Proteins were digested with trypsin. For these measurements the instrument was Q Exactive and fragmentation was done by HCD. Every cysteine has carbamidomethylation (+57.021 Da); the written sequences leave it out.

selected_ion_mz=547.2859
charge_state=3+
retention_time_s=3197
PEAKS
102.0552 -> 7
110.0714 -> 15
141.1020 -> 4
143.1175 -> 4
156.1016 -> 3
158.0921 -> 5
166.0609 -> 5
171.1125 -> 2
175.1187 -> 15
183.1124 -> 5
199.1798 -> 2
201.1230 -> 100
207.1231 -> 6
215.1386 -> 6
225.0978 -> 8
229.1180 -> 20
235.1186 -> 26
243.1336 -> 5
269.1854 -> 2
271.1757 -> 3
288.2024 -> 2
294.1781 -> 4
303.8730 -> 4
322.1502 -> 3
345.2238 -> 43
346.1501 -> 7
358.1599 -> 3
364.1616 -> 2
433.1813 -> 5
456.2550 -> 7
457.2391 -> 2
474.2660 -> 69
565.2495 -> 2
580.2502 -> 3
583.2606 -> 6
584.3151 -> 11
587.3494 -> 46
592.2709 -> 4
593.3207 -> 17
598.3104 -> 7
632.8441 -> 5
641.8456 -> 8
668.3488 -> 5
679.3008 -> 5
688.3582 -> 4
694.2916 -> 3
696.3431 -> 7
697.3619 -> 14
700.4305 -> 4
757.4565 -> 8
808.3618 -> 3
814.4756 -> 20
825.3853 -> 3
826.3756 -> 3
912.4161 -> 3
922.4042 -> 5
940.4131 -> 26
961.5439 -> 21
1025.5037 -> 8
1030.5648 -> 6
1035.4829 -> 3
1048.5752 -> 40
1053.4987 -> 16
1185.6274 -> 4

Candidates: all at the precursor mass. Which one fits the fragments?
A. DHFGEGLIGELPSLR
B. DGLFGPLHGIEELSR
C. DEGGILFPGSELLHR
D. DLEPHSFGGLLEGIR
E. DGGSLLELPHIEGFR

(D)

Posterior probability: 99%
Labelled peaks: immonium E = 102.0552, immonium H = 110.0714, internal-GL-CO = 143.1175, y1-NH3 = 158.0921, internal-GL = 171.1125, y1 = 175.1187, a2 = 201.1230, internal-PH-CO = 207.1231, internal-LE-CO = 215.1386, internal-HS = 225.0978, b2 = 229.1180, internal-PH = 235.1186, internal-LE = 243.1336, y2-NH3 = 271.1757, y2 = 288.2024, y5++ = 294.1781, internal-PHS = 322.1502, y3 = 345.2238, internal-EPH-H2O = 346.1501, b3 = 358.1599, internal-EPH = 364.1616, y4-H2O = 456.2550, y4-NH3 = 457.2391, y4 = 474.2660, internal-PHSFGG = 583.2606, y11-H2O++ = 584.3151, y5 = 587.3494, b5 = 592.2709, y11++ = 593.3207, y12-H2O++ = 632.8441, y12++ = 641.8456, b6 = 679.3008, y13-H2O++ = 697.3619, y6 = 700.4305, y7 = 757.4565, b7-H2O = 808.3618, y8 = 814.4756, b7 = 826.3756, a9 = 912.4161, b9-H2O = 922.4042, b9 = 940.4131, y9 = 961.5439, a10 = 1025.5037, y10-H2O = 1030.5648, b10-H2O = 1035.4829, y10 = 1048.5752, b10 = 1053.4987, y11 = 1185.6274